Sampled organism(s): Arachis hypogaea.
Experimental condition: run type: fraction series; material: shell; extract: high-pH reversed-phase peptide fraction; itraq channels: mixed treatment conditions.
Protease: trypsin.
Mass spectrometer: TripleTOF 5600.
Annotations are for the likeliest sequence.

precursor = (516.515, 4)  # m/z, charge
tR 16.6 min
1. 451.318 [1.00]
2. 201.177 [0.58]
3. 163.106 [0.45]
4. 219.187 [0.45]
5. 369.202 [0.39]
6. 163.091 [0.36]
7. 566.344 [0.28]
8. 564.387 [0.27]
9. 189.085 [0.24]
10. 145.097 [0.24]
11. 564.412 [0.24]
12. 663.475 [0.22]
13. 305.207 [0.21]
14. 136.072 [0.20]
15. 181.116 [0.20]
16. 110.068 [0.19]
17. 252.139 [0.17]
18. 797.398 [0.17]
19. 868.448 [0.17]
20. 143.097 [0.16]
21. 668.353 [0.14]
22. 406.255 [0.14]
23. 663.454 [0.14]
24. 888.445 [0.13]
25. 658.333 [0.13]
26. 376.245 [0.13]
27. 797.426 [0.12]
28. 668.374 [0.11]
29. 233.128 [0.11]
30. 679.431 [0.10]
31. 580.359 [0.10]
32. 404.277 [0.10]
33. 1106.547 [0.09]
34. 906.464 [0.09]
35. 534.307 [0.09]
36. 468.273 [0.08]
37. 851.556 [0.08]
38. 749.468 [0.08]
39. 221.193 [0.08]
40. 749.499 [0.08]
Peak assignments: 451.32 (y1); 679.43 (y3); 1106.55 (b7); 906.46 (b5)
What it could be:
1. [iTRAQ8plex]-SHEFTAEYDDIK[iTRAQ8plex], probability 90%
Modifications: an iTRAQ 8-plex tag on the N-terminus and an iTRAQ 8-plex tag on K12; Intensity explained: 15%; Cleavages seen: 4 of 11; Protein: ALIX V-shaped domain-containing protein (Ahy_A05g021677, A0A445CY02); Residues: 185-196; Species: Arachis hypogaea; Precursor neutral mass: 2062.031 Da